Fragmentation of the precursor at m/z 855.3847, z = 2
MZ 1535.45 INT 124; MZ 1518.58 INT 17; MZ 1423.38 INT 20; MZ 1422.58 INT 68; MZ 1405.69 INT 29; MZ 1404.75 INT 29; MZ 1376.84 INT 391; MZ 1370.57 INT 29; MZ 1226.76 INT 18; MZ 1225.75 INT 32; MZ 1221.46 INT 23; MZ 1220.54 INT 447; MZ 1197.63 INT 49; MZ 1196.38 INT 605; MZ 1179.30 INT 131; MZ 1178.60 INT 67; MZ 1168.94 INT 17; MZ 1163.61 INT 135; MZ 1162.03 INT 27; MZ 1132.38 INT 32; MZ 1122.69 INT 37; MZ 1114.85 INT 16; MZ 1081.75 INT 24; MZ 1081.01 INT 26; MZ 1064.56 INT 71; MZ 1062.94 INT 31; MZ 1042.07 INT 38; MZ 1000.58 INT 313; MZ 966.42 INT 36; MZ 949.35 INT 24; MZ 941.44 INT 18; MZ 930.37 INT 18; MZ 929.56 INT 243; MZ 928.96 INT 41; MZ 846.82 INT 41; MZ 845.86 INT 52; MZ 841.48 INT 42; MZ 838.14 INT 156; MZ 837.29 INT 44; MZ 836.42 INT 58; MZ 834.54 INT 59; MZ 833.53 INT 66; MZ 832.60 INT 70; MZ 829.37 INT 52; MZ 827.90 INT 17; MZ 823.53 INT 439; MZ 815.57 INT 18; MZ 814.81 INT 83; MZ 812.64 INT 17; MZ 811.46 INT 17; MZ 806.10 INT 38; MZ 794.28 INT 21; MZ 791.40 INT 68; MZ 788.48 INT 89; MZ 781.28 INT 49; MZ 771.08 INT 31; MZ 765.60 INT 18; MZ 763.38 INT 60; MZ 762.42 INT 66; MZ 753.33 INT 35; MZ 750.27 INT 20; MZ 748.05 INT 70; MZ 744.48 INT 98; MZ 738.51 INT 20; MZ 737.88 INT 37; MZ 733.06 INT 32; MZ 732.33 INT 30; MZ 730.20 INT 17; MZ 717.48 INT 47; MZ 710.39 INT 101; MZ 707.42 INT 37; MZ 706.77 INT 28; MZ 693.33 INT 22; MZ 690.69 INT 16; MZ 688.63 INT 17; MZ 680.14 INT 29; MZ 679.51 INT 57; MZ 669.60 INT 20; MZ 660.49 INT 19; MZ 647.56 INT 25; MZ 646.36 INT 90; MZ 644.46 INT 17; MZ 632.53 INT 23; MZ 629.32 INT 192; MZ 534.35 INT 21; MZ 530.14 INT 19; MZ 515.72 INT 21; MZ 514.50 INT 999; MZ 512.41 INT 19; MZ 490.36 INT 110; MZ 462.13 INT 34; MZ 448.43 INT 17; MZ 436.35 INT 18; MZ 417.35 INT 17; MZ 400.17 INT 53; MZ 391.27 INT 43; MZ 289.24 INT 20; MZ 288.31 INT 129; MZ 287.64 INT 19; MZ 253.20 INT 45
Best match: WM(+15.99)GVGYAANDDPEIR (confident, 99%)
Calculated mass: 1708.7515 Da
Error: +1.9 ppm
Share of listed intensity explained: 59%
Bonds covered: 13 of 14
Observed mass: 1708.755 Da
Stretches of unproven order: A8-N9
Assigned peaks: 288.31 = y2, 417.35 = y3, 514.50 = y4, 629.32 = y5, 744.48 = y6, 929.56 = y8, 1000.58 = y9, 1163.61 = y10, 1220.54 = y11, 1376.84 = y13, 762.42 = y14++, 391.27 = b3, 490.36 = b4, 710.39 = b6, 781.28 = b7, 966.42 = b9, 1196.38 = b11, 1422.58 = b13, 1535.45 = b14, 841.48 = y7-NH3, 949.35 = b9-NH3, 1064.56 = b10-NH3, 1178.60 = b11-H2O, 1404.75 = b13-H2O, 930.37 = y8 13C, 1221.46 = y11 13C

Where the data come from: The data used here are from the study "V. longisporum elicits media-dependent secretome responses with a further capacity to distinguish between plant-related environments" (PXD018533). Taxonomy: Verticillium longisporum. The study compares the secreted proteins (exoproteome) of the vascular plant pathogen Verticillium longisporum grown in different media, including non-plant media, pectin-rich simulated xylem medium and xylem sap extracted from Brassica napus. Pre-grown mycelium was shifted into each medium for four days, and supernatant proteins were analysed by gel-based label-free LC-MS/MS. Supernatant proteins precipitated with TCA/acetone, separated by 12% SDS-PAGE, lanes cut into ten slices, in-gel trypsin digestion; C18 PepMap nano-LC with LTQ Velos Pro MS/MS; Proteome Discoverer Sequest/Mascot search, spectral counting. Sample conditions: strain: Vl43; material: culture supernatant (exoproteome); medium: simulated xylem medium; time: 4 days in test medium after 4 days pre-culture. Proteolysis was carried out with trypsin. Instrument and fragmentation method: LTQ Orbitrap Velos, CID. Fragments were measured at unit resolution, so match them within 0.5 m/z.